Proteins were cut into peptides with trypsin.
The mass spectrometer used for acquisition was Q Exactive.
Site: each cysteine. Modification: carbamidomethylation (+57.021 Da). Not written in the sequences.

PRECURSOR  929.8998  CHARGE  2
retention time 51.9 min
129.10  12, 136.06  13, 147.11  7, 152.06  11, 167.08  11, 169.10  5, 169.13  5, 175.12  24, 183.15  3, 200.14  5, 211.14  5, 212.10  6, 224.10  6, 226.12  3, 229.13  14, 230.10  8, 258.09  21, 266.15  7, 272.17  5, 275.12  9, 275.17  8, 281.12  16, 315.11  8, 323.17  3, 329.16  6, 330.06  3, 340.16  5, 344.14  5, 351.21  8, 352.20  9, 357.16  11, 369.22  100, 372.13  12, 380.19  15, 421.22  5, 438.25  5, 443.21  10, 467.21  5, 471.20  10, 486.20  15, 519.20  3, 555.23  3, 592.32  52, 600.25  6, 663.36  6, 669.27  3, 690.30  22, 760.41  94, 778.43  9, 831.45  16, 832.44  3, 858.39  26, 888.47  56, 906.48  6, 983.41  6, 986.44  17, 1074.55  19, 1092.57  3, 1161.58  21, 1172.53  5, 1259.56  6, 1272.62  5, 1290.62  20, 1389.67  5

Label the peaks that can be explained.
175.12 y1 +R; 272.17 y2 +P; 369.22 y3 +P; 690.30 y6 +PGS(+79.97); 858.39 y8 +PA; 986.44 y10 +GA; 1172.53 y11 +W; 1259.56 y12 +S; 212.10 b3 +GGP; 372.13 b4 +C; 471.20 b5 +V; 600.25 b6 +E; 351.21 y3-H2O; 352.20 y3-NH3; 438.25 y4-H3PO4; 519.20 y4-NH3; 592.32 y6-H3PO4; 663.36 y7-H3PO4; 760.41 y8-H3PO4; 831.45 y9-H3PO4; 888.47 y10-H3PO4; 1074.55 y11-H3PO4; 1161.58 y12-H3PO4; 1290.62 y13-H3PO4; 669.27 b7-H2O; 983.41 b10-H2O; 344.14 a4; 443.21 a5; 169.10 int(AP); 226.12 int(GAP); 230.10 int(PC-CO); 258.09 int(PC); 266.15 int(PAP); 315.11 int(GPC); 323.17 int(PAPG); 357.16 int(PCV); 486.20 int(PCVE)

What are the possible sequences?
GGPCVESWGAPAPGS(+79.97)PPR, 99%

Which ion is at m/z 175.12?
The peak at m/z 175.12 belongs to y1, i.e. the last residue (R), charge 1+.

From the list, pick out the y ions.
y1, y2, y3, y6, y8, y10, y11 and y12.

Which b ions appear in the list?
b3, b4, b5 and b6.